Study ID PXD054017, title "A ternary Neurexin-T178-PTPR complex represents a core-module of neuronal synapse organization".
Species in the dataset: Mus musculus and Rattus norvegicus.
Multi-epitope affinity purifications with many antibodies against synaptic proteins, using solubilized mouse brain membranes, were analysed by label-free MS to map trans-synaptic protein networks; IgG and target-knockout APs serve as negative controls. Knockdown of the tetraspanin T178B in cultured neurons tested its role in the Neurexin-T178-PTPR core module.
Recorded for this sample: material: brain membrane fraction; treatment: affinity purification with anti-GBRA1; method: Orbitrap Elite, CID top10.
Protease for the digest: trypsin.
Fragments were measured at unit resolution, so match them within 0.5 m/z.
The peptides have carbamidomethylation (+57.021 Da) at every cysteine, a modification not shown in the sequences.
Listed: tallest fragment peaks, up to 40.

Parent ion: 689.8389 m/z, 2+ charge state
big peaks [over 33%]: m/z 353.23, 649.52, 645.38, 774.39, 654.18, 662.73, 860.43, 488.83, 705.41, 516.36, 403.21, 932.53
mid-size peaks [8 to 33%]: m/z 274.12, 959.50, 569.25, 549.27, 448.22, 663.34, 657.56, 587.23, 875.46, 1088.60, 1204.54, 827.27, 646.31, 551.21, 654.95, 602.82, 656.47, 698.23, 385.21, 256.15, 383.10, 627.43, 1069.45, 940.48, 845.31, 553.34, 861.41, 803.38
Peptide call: SSVEVGDTRSWR, firm, 99%
Chemical formula: C57H91N19O21; Theoretical neutral mass: 1377.6637 Da; Mass error: -0.3 ppm; Intensity explained: 35%; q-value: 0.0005; Measured neutral mass: 1377.663 Da; Order not shown by the fragments: S1-V3, V5-D7, T8-R9, S10-R12
Peaks accounted for:
m/z 256.15: b3-H2O
m/z 274.12: b3
m/z 385.21: b4-H2O
m/z 403.21: b4
m/z 448.22: y3
m/z 488.83: y8++
m/z 553.34: y9++
m/z 587.23: y4-NH3
m/z 602.82: y10++ or b11++
m/z 705.41: y5
m/z 803.38: y6-NH3
m/z 860.43: y7-NH3
m/z 861.41: y7-NH3 13C
m/z 959.50: y8-NH3
m/z 1088.60: y9-NH3
m/z 1204.54: b11 or y10